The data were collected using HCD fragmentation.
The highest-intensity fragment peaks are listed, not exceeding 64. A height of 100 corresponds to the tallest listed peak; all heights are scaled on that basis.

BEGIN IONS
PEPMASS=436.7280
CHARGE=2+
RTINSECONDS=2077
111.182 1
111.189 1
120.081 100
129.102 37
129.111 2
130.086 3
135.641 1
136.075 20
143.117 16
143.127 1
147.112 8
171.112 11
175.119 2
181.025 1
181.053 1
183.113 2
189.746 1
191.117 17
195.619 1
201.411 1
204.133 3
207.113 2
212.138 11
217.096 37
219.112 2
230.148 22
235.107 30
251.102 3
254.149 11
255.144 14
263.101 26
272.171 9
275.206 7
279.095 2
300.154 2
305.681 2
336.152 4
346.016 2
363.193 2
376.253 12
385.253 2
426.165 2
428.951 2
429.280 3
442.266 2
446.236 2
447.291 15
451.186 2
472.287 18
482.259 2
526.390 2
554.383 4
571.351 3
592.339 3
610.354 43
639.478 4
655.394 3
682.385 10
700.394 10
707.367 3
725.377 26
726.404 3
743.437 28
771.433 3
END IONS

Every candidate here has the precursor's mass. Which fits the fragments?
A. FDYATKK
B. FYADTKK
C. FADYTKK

A fits best.

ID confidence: 0.99
Peak annotations: 120.081 (imm(F)); 129.102 (y1-H2O); 130.086 (y1-NH3); 136.075 (imm(Y)); 147.112 (y1); 212.138 (internal TK-H2O); 230.148 (internal TK); 235.107 (a2); 251.102 (internal DY-CO); 263.101 (b2); 275.206 (y2); 279.095 (internal DY); 305.681 (y5++); 336.152 (internal YAT); 363.193 (y6++); 376.253 (y3); 426.165 (b3); 429.280 (y4-H2O); 447.291 (y4); 592.339 (y5-H2O); 610.354 (y5); 707.367 (y6-H2O); 725.377 (y6)